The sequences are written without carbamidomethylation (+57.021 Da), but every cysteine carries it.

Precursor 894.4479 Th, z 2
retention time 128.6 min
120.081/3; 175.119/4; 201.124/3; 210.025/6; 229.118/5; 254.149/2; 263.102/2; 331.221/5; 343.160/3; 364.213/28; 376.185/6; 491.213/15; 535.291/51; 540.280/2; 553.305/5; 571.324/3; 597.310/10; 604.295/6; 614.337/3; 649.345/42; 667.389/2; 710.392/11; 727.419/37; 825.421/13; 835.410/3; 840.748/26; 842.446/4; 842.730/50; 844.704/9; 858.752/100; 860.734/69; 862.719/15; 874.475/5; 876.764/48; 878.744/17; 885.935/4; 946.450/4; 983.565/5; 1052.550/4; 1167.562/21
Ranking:
1. [+27.9949]-SIFDIDNIDIGPERR (confidence 65%)
2. S[+27.9949]IFDIDNIDIGPERR (confidence 20%)
The peaks do not settle the modification site.
Taxon: Chlamydomonas reinhardtii
Fragment ions, assuming the first: 120.081: imm F, 175.119: y1, 201.124: a2, 229.118: b2, 331.221: y2, 343.160: IDN internal, 376.185: b3, 491.213: b4, 535.291: y9++, 597.310: y5-NH3, 604.295: b5, 614.337: y5, 649.345: y11++, 710.392: y6-NH3, 727.419: y6, 825.421: y7-NH3, 842.446: y7, 885.935: p-NH3++, 946.450: b8, 1052.550: y9-NH3, 1167.562: y10-NH3

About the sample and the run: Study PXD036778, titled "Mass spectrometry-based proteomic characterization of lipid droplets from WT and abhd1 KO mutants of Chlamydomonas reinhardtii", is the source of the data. Biological source: Chlamydomonas reinhardtii. Experimental condition: material: isolated lipid droplets; treatment: nitrogen starvation; genotype: wild type. Digestion of the proteins employed trypsin. Run on Q Exactive HF.